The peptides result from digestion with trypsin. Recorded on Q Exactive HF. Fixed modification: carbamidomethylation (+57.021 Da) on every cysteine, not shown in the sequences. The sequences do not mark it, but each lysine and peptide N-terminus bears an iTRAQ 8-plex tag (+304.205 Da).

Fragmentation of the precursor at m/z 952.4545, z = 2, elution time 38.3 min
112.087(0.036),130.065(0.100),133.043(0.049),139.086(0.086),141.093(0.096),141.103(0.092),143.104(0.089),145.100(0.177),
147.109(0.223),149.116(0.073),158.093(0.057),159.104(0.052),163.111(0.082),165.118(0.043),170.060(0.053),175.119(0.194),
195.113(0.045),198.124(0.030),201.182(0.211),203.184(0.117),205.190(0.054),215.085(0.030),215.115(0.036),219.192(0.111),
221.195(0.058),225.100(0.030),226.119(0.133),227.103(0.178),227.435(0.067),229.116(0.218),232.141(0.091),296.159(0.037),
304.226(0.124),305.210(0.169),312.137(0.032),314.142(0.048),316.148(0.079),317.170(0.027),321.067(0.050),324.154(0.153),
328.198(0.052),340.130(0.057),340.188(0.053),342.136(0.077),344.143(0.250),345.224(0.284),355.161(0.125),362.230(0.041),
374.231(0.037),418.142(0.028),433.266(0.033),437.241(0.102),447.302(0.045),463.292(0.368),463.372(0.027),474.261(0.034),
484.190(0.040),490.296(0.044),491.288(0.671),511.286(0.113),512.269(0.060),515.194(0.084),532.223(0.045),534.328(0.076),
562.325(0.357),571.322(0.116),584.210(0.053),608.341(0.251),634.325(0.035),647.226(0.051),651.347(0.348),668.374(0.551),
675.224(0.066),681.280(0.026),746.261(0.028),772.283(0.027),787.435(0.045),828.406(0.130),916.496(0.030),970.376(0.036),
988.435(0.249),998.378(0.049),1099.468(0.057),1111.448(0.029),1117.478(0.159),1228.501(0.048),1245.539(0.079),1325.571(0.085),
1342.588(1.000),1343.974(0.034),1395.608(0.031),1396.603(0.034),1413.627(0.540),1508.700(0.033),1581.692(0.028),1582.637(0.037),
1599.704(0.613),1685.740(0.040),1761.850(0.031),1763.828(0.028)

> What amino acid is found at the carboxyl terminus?
Arginine (R).

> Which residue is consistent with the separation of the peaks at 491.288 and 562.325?
The match is alanine (A): gap 71.037, residue mass 71.037.

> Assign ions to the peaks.
ion	m/z
y1 +R	175.119
y2 +G	232.141
y3 +L	345.224
y5 +PE	571.322
y6 +P	668.374
y7 +C	828.406
y8 +C	988.435
y9 +E	1117.478
y10 +Q	1245.539
y11 +P	1342.588
y12 +A	1413.627
b1 +W	491.288
b2 +A	562.325
b4 +PQ	787.435
y1-17	158.093
y2-17	215.115
y3-17	328.198
y6-17	651.347
y9-18	1099.468
y10-17	1228.501
y11-17	1325.571
y12-18	1395.608
y12-17	1396.603
a1	463.292
PP internal	195.113
PQ-28 internal	198.124
PQ internal	226.119
PE internal	227.103
CC internal	321.067
PPE internal	324.154
PEL internal	340.188
PQE internal	355.161
QEC internal	418.142
PPEL internal	437.241
CPPE internal	484.190
PQEC internal	515.194
PQECC internal	675.224
imm(R-17)	112.087
imm(C(cam))	133.043

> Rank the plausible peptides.
  WAPQECCPPELGR | 99%

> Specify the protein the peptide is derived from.
EMILIN-1 (EMILIN1, A0A452FD31), residues 349 to 361.

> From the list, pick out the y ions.
y1, y2, y3, y5, y6, y7, y8, y9, y10, y11 and y12.

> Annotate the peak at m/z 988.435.
Identity of m/z 988.435: y8 - the last 8 residues (CCPPELGR), charge 1+.

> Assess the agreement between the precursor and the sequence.
Theoretical m/z 952.4584; mass error -4.1 ppm.